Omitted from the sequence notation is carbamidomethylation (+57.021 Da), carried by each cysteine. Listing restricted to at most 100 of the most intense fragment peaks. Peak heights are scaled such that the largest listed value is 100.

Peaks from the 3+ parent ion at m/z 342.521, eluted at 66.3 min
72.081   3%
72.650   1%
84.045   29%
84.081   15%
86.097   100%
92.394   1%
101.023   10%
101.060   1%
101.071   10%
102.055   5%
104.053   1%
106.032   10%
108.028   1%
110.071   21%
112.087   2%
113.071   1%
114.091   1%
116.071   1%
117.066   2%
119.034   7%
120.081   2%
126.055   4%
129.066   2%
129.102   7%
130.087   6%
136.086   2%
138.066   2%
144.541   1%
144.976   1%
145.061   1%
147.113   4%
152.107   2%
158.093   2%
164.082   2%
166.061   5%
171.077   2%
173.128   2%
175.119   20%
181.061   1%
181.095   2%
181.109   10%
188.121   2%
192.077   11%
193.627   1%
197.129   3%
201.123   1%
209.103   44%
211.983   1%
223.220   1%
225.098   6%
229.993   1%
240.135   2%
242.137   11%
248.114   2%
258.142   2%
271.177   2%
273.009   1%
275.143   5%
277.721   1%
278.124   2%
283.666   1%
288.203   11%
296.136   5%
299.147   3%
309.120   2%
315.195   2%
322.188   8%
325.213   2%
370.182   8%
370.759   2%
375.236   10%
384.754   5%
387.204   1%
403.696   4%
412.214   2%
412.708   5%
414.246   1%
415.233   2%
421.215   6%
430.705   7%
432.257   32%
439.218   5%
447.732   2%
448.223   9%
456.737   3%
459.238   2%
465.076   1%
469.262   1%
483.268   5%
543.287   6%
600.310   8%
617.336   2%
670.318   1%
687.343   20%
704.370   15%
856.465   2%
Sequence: LAHSGQGSLR
Match probability: 99%
Formula: C42H72N16O14 | Theoretical neutral mass: 1024.5414 Da | Backbone bonds with an ion: 8 of 9 | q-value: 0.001
Fragment matches:
  84.05 immonium Q-NH3
  86.10 immonium L/I
  101.07 immonium Q
  110.07 immonium H
  112.09 immonium R-NH3
  117.07 int SG-CO
  145.06 int SG
  158.09 y1-NH3
  173.13 int SL-CO
  175.12 y1
  181.11 int AH-CO
  188.12 y3++
  201.12 int SL
  209.10 int AH
  225.10 int HS
  271.18 y2-NH3
  278.12 int AHS-H2O
  288.20 y2
  296.14 int AHS
  322.19 b3
  375.24 y3
  412.21 y8-H2O++
  412.71 y8-NH3++
  414.25 y4-H2O
  415.23 y4-NH3
  421.22 y8++
  432.26 y4
  447.73 y9-H2O++
  456.74 y9++
  543.29 y5-NH3
  600.31 y6-NH3
  617.34 y6
  687.34 y7-NH3
  704.37 y7

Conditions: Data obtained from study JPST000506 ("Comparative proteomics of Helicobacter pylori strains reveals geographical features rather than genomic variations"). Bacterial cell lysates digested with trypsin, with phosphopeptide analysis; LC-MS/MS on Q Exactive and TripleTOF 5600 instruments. Experimental condition: organism: Helicobacter pylori. Cleaved with trypsin.